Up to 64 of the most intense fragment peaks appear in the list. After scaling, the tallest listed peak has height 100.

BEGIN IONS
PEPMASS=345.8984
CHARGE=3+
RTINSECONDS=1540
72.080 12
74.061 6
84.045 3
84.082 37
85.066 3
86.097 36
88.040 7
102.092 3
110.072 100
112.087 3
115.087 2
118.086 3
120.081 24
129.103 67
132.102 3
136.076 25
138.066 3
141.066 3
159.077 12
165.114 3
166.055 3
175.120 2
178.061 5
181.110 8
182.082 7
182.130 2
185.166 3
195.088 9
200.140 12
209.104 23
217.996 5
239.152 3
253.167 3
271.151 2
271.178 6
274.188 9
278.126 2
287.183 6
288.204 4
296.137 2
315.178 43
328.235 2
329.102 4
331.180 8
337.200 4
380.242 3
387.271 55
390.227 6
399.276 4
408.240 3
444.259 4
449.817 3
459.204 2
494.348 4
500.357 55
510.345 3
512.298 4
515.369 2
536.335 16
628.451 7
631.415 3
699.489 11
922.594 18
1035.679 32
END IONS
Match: HAKAKLVRL
Confidence in the match: very strong
Modifications: none | Elemental formula: C47H86N16O10 | Calculated monoisotopic mass: 1034.6713 Da | Precursor mass error: +2.0 ppm | Explained intensity: 57% | Bond coverage: 8 of 8 | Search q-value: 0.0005 | Organism: Homo sapiens
Explained peaks:
| m/z | ion |
|---|---|
| 72.080 | Imm-V |
| 84.082 | Imm-K-NH3 |
| 86.097 | Imm-L/I |
| 110.072 | Imm-H |
| 112.087 | Imm-R-NH3 |
| 132.102 | y(1) |
| 181.110 | a(2) |
| 200.140 | internal-AK |
| 209.104 | b(2) |
| 271.178 | y(2)-NH3 |
| 288.204 | y(2) |
| 328.235 | internal-KAK |
| 337.200 | b(3) |
| 380.242 | a(4) |
| 387.271 | y(3) |
| 390.227 | b(4)-H2O |
| 408.240 | b(4) |
| 449.817 | y(8) 2+ |
| 500.357 | y(4) |
| 536.335 | b(5) |
| 628.451 | y(5) |
| 699.489 | y(6) |
| 1035.679 | parent |

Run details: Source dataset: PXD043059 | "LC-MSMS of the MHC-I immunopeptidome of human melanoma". Sample from Homo sapiens. Recorded for this sample: extract: MHC class I immunoprecipitated peptides. Which protease was used? None; the peptides were measured undigested. Run on orbitrap.